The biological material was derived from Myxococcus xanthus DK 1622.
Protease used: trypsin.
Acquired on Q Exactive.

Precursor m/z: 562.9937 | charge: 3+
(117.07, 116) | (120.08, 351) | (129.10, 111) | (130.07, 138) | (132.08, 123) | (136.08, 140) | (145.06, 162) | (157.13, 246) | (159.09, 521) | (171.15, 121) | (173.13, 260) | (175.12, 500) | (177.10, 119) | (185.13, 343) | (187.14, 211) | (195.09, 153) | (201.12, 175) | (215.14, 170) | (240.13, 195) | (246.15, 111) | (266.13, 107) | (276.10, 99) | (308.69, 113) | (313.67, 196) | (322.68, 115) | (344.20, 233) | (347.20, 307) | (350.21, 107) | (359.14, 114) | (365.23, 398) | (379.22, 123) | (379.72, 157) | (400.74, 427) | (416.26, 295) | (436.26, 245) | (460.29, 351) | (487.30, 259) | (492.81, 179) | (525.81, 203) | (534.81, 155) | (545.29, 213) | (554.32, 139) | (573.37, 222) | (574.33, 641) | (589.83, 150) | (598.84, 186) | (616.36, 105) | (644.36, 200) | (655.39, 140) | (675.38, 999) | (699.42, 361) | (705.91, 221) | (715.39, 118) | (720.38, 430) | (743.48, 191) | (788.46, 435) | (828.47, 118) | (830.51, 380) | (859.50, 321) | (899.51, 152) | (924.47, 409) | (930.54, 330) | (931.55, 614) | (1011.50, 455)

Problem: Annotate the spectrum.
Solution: [(175.12, "y1"), (246.15, "y2"), (416.26, "y4"), (487.30, "y5"), (574.33, "y6"), (675.38, "y7"), (788.46, "y8"), (859.50, "y9"), (930.54, "y10"), (545.29, "b4"), (644.36, "b5"), (322.68, "b5²⁺"), (379.22, "b6²⁺"), (828.47, "b7"), (899.51, "b8"), (313.67, "b5-H2O²⁺"), (616.36, "a5")]

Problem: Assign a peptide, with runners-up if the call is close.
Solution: RMEKVIAALTSAGIAR
Estimated confidence: near certain

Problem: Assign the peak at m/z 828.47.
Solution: Ion b7 is the peak at m/z 828.47: the first 7 residues (RMEKVIA), charge 1+.

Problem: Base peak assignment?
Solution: m/z 675.38 is identified as y7, representing the last 7 residues (TSAGIAR), charge 1+.

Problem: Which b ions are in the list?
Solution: b4, b5, b6, b7 and b8.

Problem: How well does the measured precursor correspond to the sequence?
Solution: -1.1 ppm, based on a calculated m/z of 562.9943.